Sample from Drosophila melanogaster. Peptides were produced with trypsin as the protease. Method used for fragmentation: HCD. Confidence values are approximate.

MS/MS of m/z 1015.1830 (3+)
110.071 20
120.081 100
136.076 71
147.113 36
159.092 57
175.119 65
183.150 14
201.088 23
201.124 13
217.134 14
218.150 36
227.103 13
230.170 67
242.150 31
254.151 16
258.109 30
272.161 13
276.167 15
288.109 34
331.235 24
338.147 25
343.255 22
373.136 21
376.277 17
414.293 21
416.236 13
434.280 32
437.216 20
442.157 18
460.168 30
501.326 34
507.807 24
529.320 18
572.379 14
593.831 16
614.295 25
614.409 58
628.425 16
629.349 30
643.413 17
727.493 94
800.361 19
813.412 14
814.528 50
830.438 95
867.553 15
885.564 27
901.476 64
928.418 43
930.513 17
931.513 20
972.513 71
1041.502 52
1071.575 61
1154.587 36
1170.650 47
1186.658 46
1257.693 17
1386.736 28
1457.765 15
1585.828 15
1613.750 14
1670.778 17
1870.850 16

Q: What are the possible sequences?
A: AEHVSFEQLLQESDFLVVAAPLTNETR [confident]

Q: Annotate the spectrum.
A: y1 at 175.119 | y2 at 276.167 | y7 at 830.438 | y8 at 901.476 | y9 at 972.513 | y10 at 1071.575 | y11 at 1170.650 | b2 at 201.088 | b3 at 338.147 | b4 at 437.216 | b7 at 800.361 | b8 at 928.418 | b9 at 1041.502 | b10 at 1154.587 | b14 at 1613.750 | y7-17 at 813.412 | int(VAA) at 242.150 | int(QESD) at 460.168 | imm(H) at 110.071 | imm(F) at 120.081

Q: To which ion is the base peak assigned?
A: The m/z 120.081 peak is imm(F), meaning the immonium ion of phenylalanine.

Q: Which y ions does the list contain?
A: y1, y2, y7, y8, y9, y10 and y11.

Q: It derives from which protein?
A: Glyoxylate reductase/hydroxypyruvate reductase (CCG31673, Q9VII9), residues 196 to 222.

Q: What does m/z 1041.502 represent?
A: m/z: 1041.502 | Ion: b9 | Description: the first 9 residues (AEHVSFEQL), charge 1+